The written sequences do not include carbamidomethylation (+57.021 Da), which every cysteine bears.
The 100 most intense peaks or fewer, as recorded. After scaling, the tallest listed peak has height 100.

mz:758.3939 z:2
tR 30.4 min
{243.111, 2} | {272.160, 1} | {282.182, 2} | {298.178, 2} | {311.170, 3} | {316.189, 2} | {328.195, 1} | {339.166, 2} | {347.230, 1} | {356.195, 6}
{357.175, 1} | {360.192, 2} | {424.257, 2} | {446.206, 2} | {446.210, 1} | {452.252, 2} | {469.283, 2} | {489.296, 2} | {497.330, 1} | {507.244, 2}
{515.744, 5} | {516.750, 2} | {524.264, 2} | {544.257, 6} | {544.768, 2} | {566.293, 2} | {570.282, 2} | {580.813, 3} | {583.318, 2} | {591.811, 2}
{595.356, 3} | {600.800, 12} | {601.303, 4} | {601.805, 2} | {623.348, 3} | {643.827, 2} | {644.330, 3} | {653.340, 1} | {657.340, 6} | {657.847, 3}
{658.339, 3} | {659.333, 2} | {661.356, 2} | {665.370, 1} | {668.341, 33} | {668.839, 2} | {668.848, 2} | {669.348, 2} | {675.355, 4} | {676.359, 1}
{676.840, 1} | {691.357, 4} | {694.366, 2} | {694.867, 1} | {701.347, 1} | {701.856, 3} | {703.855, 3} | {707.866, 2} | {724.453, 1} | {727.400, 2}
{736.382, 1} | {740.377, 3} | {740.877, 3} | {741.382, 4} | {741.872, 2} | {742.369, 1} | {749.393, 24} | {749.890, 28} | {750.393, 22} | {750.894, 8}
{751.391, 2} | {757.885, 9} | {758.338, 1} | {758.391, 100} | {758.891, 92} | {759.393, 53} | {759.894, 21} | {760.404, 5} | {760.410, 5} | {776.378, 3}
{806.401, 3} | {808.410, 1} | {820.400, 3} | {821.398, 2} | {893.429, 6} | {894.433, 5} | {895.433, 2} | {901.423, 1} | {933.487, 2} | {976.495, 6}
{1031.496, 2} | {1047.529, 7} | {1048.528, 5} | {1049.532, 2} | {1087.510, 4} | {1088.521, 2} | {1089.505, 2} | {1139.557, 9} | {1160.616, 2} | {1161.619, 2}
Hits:
1) TTILGHSMGGMLAAR, confident
Modified residues: none; Elemental formula: C63H110N20O19S2; Theoretical neutral mass: 1514.7698 Da; Matched intensity: 67%; Cleavages seen: 8 of 14; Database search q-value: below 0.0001; Residues the ladder does not order: G9-R15
Identified fragments: 298.18 [b3-H2O]; 316.19 [b3]; 515.74 [y10(2+)]; 544.26 [y11(2+)]; 595.36 [a6]; 600.80 [y12(2+)]; 601.30 [y12(2+) isotope]; 601.81 [y12(2+) 2nd isotope]; 623.35 [b6]; 657.34 [y13(2+)]; 657.85 [y13(2+) isotope]; 675.36 [y7]; 676.36 [y7 isotope]; 707.87 [y14(2+)]; 749.39 [precursor-H2O(2+)]; 749.89 [precursor-H2O(2+) isotope]; 750.39 [precursor-H2O(2+) 2nd isotope]; 750.89 [precursor-H2O(2+) 3rd isotope]; 758.39 [precursor(2+)]; 758.89 [precursor(2+) isotope]; 759.39 [precursor(2+) 2nd isotope]; 759.89 [precursor(2+) 3rd isotope]; 806.40 [y8]; 893.43 [y9]; 894.43 [y9 isotope]; 895.43 [y9 2nd isotope]; 1087.51 [y11]; 1088.52 [y11 isotope]

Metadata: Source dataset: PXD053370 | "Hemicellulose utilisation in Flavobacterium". The sample was prepared from Flavobacterium sp. F52. Sample conditions: strain: DSM2064 (UW101); material: whole cells; medium: minimal A medium with xyloglucan. enzyme=trypsin. The instrument used was Orbitrap Fusion.